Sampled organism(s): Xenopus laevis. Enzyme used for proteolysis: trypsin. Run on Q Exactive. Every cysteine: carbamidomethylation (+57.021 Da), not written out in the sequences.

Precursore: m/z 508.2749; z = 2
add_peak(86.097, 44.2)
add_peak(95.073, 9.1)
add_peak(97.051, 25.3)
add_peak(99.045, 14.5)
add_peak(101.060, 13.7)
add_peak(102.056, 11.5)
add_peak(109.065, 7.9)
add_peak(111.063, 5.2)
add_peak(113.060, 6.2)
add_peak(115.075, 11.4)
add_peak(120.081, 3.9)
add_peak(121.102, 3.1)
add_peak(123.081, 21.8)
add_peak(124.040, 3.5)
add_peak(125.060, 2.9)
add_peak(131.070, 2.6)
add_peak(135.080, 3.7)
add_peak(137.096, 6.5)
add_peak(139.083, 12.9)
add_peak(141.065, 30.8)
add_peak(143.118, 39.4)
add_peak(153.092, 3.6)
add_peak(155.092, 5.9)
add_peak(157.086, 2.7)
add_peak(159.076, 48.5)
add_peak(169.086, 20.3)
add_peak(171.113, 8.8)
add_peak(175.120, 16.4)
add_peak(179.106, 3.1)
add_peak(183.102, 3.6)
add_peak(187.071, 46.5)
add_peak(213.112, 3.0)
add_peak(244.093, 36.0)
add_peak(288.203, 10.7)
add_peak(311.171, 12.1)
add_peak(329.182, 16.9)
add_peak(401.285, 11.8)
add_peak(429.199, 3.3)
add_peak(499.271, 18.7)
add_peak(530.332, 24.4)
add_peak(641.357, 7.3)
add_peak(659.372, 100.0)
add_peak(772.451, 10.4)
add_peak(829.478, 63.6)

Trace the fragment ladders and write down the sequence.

With a charge of 2+, the precursor at m/z 508.2749 amounts to 1014.535 Da as a neutral molecule.

Stepping through the y ions from the C-terminus, beginning from water plus a proton (19.018):
y1 175.120: +156.102 = R
y2 288.203: +113.083 = L/I
y3 401.285: +113.082 = L/I
y4 530.332: +129.047 = E
y5 659.372: +129.040 = E
y6 772.451: +113.079 = L/I
y7 829.478: +57.027 = G
From the last y ion to the whole peptide (MH+): 186.06 = a gap that may be W, or A + D, or E + G (this step gives no order)

For the b series, read from the N-terminus and start from a proton (1.007):
b 187.071: +186.064 = a gap that may be W, or A + D, or E + G (this step gives no order)
b 244.093: +57.022 = G

Result: {186.064}GLEELLR, incomplete where a mass is shown. Mass does not tell L from I, so L stands for either.

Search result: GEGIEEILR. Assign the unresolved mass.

Gap 186.064 -> GE (186.064)
Calculated mass 1014.535 Da; observed 1014.535 Da.

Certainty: almost certain
Peaks accounted for:
m/z 659.372: y5
m/z 829.478: y7
m/z 159.076: a2
m/z 187.071: b2
m/z 86.097: imm(L/I)
m/z 143.118: int. GI-CO
m/z 244.093: b3
m/z 530.332: y4
m/z 499.271: precursor-H2O 2+
m/z 175.120: y1
m/z 401.285: y3
m/z 102.056: imm(E)
m/z 288.203: y2
m/z 772.451: y6
m/z 171.113: int. GI
m/z 641.357: y5-H2O
m/z 429.199: int. EGIE